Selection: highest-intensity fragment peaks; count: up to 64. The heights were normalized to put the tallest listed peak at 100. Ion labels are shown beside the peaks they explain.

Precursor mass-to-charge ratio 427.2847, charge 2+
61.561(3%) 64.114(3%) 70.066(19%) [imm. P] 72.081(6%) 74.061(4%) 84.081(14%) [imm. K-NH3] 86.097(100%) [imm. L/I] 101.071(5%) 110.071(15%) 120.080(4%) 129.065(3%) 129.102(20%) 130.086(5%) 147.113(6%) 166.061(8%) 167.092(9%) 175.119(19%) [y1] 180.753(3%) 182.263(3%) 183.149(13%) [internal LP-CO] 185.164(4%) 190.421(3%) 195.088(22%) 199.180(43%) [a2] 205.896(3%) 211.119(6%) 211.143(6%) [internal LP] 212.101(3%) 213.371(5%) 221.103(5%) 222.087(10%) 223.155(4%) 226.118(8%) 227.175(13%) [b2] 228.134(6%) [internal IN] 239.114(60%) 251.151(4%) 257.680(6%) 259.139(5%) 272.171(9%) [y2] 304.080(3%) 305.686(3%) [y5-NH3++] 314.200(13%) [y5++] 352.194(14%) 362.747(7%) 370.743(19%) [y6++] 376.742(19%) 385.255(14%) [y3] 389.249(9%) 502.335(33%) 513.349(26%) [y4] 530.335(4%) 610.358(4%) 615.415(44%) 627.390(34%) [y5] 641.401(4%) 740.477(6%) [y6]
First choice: IINKLPR
Confidence: near certain
Next best: none
PTMs: none; Formula: C39H72N12O9; Precursor mass error: +0.4 ppm; Explained intensity: 48%; Bonds covered: 6 of 6; Observed mass: 852.555 Da

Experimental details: Material from Maribacter sp. MAR_2009_72 was analysed. Experimental condition: strain: MAR_2009_72 (DSM 29384); material: cells; medium: HaHa_100V with 0.3 g/L casamino acids; treatment: galactose; dose: 2 g/L; time: harvest at OD600 0.25. The enzyme used for digestion was trypsin. Tandem mass spectra were obtained on Q Exactive HF by means of HCD fragmentation.